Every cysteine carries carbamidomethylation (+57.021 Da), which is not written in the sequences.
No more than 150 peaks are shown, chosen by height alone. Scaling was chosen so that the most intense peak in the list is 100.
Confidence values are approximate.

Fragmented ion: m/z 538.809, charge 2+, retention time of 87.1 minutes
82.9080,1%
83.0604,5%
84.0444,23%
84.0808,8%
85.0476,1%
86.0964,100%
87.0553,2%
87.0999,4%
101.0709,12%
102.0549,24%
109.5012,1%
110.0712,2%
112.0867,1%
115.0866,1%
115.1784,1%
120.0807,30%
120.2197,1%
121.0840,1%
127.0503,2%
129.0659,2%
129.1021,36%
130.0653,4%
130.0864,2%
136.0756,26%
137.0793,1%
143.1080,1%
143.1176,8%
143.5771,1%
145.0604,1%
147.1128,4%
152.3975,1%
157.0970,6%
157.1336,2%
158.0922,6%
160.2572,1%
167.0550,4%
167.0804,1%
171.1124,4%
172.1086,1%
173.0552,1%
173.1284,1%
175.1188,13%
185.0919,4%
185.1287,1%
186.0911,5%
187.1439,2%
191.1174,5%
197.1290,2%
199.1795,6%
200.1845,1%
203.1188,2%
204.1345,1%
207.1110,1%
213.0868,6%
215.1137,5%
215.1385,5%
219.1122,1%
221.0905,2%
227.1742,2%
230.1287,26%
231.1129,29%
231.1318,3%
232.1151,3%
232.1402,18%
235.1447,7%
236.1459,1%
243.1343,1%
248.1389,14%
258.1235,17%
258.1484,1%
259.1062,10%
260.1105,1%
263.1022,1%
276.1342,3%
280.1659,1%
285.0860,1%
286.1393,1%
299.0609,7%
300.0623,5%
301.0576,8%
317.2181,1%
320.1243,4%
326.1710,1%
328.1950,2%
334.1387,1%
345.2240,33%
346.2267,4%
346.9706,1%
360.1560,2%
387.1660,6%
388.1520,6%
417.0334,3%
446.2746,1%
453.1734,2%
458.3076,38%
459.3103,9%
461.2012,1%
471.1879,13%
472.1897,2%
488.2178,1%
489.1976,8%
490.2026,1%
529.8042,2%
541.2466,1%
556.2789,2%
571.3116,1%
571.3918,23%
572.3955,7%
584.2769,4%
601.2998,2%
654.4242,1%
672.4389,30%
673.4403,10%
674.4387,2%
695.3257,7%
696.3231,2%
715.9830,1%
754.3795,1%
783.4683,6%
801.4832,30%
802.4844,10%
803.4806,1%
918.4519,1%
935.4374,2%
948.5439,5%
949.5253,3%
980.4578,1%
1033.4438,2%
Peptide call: QFETLILGR (99%)
Mods: none | Theoretical neutral mass: 1075.6026 Da | Intensity explained: 64% | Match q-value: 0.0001 | Taxon: Helicobacter pylori | Order not fixed by the main ion series: none
Labelled peaks: y(1) 175.12, y(2) 232.14, y(3) 345.22, y(4) 458.31, y(5) 571.39, y(6) 672.44, y(7) 801.48, y(8) 948.54, b(2) 276.13, y(1)-NH3 158.09, y(2)-NH3 215.11, y(3)-NH3 328.20, y(6)-H2O 654.42, y(7)-H2O 783.47, b(2)-H2O 258.12, b(2)-NH3 259.11, b(3)-H2O 387.17, b(3)-NH3 388.15, b(4)-H2O 488.22, b(4)-NH3 489.20, b(5)-H2O 601.30, a(1) 101.07, a(2) 248.14, parent-H2O(2+) 529.80, internal-LG-CO 143.12, internal-LG 171.11, internal-TL-CO 187.14, internal-TL-H2O 197.13, internal-LI-CO 199.18, internal-TL 215.14, internal-LI 227.17, immonium E-H2O 84.04, immonium L/I 86.10, immonium E 102.05, immonium R-NH3 112.09, immonium F 120.08, immonium E-H2O M+1 85.05, immonium L/I M+1 87.10, immonium F M+1 121.08, internal-LI-CO M+1 200.18, b(2)-NH3 M+1 260.11, y(3) M+1 346.23, y(4) M+1 459.31, b(4)-NH3 M+1 490.20, y(5) M+1 572.40, y(6) M+1 673.44, y(6) M+2 674.44, y(7) M+1 802.48, y(7) M+2 803.48

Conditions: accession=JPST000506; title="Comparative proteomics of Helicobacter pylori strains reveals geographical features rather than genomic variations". Recorded for this sample: organism: Helicobacter pylori. The digesting enzyme was trypsin.